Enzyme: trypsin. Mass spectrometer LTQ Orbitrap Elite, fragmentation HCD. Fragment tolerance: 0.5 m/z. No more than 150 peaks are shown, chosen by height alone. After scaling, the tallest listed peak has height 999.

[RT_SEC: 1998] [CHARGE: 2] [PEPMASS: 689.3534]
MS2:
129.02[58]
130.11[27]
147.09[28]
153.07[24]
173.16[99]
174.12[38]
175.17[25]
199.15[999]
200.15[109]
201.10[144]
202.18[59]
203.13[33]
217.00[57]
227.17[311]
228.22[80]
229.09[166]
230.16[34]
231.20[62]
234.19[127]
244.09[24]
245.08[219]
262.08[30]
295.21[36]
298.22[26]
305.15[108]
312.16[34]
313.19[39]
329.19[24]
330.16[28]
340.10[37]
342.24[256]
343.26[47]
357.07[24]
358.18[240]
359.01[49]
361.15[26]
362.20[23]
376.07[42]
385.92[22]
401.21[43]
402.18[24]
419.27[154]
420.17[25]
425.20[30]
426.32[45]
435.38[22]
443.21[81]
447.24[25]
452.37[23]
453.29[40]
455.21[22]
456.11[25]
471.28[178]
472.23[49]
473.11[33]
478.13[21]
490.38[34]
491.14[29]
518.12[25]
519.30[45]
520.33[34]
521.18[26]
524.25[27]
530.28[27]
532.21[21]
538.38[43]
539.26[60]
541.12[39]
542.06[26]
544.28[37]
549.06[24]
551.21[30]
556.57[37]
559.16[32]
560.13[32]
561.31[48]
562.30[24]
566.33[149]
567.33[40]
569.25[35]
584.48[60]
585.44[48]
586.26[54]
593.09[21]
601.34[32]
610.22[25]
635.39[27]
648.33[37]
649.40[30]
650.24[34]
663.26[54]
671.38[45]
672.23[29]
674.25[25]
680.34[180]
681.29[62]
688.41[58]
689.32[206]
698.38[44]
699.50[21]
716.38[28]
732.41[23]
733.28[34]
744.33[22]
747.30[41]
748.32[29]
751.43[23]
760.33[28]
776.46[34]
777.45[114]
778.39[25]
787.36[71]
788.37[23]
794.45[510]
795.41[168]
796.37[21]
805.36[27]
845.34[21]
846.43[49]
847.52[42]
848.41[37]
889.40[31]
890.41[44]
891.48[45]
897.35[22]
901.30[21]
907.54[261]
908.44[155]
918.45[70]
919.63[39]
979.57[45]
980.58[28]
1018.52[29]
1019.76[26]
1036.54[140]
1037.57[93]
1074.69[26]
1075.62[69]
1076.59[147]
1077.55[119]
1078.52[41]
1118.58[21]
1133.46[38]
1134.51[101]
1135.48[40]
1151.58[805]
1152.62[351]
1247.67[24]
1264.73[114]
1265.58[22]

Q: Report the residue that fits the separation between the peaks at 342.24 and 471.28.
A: The observed gap, 129.04, agrees with the residue mass of glutamate (E), 129.04.

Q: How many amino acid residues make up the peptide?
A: The peptide has 12 residues.

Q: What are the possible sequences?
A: LLDEINNFNASK (99%)

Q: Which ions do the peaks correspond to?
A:
mz,ion
199.15,a2
1151.58,y10
794.45,y7
1152.62,y10 M+1
227.17,b2
907.54,y8
342.24,b3
680.34,y6
471.28,b4
908.44,y8 M+1
419.27,y4
566.33,y5 or b5-H2O
1036.54,y9
234.19,y2
777.45,y7-NH3
1264.73,y11
305.15,y3
1134.51,y10-NH3
1037.57,y9 M+1
443.21,a4
472.23,b4 M+1
698.38,b6
401.21,y4-H2O
1135.48,y10-NH3 M+1
453.29,b4-H2O
776.46,y7-H2O
1018.52,y9-H2O
147.09,y1
778.39,y7-NH3 M+1
420.17,y4 M+1
1247.67,y11-NH3
1265.58,y11 M+1
699.50,b6 M+1

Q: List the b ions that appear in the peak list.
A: b2, b3, b4 and b6.